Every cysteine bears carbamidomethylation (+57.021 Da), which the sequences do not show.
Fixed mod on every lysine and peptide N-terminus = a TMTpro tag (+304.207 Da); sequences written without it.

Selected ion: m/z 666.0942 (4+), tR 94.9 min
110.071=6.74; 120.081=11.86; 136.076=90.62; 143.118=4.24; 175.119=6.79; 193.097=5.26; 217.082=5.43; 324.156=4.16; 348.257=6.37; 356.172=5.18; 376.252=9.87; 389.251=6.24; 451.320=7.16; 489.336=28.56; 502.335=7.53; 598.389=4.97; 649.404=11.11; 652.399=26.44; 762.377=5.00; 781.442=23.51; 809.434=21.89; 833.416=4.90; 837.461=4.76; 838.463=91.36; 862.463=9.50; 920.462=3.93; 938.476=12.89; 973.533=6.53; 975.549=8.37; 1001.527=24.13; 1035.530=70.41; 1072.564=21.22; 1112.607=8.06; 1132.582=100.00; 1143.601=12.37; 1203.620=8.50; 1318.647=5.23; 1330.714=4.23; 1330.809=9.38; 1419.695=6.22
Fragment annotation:
mz,ion
175.119,y1 +R
389.251,y3 +TL
502.335,y4 +L
649.404,y5 +F
809.434,y6 +C
938.476,y7 +E
1035.530,y8 +P
1132.582,y9 +P
1203.620,y10 +A
1318.647,y11 +D
1419.695,y12 +T
376.252,b1 +A
489.336,b2 +L
652.399,b3 +Y
781.442,b4 +E
838.463,b5 +G
1001.527,b6 +Y
1072.564,b7 +A
1143.601,b8 +A
920.462,y7-H2O
348.257,a1
973.533,a6
217.082,internal TD
324.156,internal PPE
120.081,imm. F
136.076,imm. Y
Possible peptides:
- ALYEGYAAVTDAPPECFLTLR | secure, 99%
Modified residues: only the fixed ones; Calculated mass: 2660.3481 Da; Mass error: -0.1 ppm; Matched intensity: 88%

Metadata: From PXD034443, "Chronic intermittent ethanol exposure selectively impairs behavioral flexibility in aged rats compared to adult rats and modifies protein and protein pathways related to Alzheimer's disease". Derived from Rattus norvegicus. Sample conditions: material: hippocampus; time: aged (70 weeks old at start); tmt mix: ethanol gavage and water gavage rats; fraction: 1. The proteins were cleaved with trypsin. The data come from Q Exactive HF.